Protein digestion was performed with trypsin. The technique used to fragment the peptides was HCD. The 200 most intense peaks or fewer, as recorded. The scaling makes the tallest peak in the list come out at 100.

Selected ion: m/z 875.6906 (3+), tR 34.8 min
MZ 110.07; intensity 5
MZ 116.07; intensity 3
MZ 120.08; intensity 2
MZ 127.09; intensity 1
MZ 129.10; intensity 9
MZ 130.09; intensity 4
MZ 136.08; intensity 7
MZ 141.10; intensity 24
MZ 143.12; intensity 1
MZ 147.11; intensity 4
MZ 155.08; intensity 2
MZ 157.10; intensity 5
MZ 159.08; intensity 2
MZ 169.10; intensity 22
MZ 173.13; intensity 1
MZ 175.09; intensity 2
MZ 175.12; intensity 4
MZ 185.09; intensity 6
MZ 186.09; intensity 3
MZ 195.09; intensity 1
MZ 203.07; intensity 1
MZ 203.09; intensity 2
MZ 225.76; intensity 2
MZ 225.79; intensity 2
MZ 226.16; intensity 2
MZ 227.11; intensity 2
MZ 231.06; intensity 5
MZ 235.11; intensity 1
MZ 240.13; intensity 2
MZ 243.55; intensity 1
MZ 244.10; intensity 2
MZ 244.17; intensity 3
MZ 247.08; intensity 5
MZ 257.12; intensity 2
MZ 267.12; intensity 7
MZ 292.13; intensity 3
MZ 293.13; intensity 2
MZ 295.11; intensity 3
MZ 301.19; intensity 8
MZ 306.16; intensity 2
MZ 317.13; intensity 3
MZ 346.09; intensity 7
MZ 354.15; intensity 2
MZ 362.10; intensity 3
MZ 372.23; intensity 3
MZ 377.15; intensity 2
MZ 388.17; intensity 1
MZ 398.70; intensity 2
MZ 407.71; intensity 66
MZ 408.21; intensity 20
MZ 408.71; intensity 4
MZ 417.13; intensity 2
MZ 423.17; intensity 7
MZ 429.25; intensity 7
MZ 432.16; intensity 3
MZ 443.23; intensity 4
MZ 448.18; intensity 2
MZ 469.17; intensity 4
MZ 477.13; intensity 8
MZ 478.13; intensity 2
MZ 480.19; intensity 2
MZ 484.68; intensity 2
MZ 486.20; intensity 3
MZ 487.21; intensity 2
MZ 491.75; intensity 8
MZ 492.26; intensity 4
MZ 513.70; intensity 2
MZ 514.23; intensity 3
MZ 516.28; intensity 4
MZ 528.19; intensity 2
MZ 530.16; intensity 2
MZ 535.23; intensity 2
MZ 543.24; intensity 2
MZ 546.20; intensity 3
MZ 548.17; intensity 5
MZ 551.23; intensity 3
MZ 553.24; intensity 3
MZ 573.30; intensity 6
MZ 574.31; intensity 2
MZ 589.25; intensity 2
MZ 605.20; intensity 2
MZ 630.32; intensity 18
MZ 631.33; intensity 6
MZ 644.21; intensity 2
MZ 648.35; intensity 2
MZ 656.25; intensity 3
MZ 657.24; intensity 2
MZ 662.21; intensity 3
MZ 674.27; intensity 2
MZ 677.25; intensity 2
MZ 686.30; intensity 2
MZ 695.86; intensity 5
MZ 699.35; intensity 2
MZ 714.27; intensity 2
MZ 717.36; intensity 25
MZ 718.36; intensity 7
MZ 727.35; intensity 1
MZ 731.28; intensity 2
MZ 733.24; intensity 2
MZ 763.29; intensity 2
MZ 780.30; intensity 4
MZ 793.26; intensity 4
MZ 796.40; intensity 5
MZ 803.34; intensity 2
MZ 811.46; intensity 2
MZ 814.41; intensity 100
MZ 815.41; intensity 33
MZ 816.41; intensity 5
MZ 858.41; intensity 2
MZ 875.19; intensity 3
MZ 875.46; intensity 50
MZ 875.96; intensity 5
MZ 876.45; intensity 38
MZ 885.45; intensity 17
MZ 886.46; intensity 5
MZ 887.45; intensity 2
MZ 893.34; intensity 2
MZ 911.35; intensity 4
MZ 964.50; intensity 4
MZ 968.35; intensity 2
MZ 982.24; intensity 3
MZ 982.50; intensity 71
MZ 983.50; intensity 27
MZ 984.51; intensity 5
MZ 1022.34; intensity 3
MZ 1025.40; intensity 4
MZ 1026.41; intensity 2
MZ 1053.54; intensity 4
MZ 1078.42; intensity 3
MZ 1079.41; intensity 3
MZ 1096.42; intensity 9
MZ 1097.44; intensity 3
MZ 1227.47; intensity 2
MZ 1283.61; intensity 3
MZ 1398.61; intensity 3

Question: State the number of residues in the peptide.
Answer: It contains 29 residues.

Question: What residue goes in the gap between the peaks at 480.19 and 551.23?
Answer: The peaks are 71.04 apart, matching alanine (A) with residue mass 71.04.

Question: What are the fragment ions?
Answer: internal GP-CO at 127.09; y1-H2O at 129.10; y1-NH3 at 130.09; Imm-Y at 136.08; internal AP-CO at 141.10; y1 at 147.11; internal GP at 155.08; internal PS-CO at 157.10; internal AP at 169.10; internal AM-CO at 175.09; internal PS at 185.09; internal QG at 186.09; internal DD-CO at 203.07; internal AM at 203.09; y2-H2O at 226.16; internal DD at 231.06; internal APA at 240.13; y2 at 244.17; internal DM at 247.08; internal QGA at 257.12; a2 at 267.12; internal YQ at 292.13; b2 at 295.11; y3 at 301.19; internal MGGA at 317.13; internal DDD at 346.09; internal MDD at 362.10; y4 at 372.23; y10-H2O^2+ at 398.70; y10^2+ at 407.71; y10^2+ isotope at 408.21; y10^2+ 2nd isotope at 408.71; internal DDDA at 417.13; b3 at 423.17; y5 at 429.25; y11^2+ at 443.23; internal MDDD at 477.13; internal MDDD isotope at 478.13; b4 at 480.19; y12^2+ at 491.75; y12^2+ isotope at 492.26; y6 at 516.28; b5 at 551.23; y7 at 573.30; y8 at 630.32; y8 isotope at 631.33; y9-H2O at 699.35; y9 at 717.36; y9 isotope at 718.36; b8-NH3 at 763.29; b8 at 780.30; y10-H2O at 796.40; y10 at 814.41; y10 isotope at 815.41; y10 2nd isotope at 816.41; y11 at 885.45; y11 isotope at 886.46; b9-H2O at 893.34; b9 at 911.35; y12-H2O at 964.50; b10 at 968.35; y12 at 982.50; y12 isotope at 983.50; y12 2nd isotope at 984.51; b11 at 1025.40; b11 isotope at 1026.41; y13 at 1053.54; b12-H2O at 1078.42; b12-NH3 at 1079.41; b12 at 1096.42; b13 at 1227.47; y15 at 1283.61; y16 at 1398.61

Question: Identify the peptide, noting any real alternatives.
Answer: MYQGAGGDMGGAMDDDAPAPSGGSGAGPK
How sure: near certain, 99%

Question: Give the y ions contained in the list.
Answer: y1, y2, y3, y4, y5, y6, y7, y8, y9, y10, y11, y12, y13, y15 and y16.

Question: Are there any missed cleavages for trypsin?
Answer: Count: 0.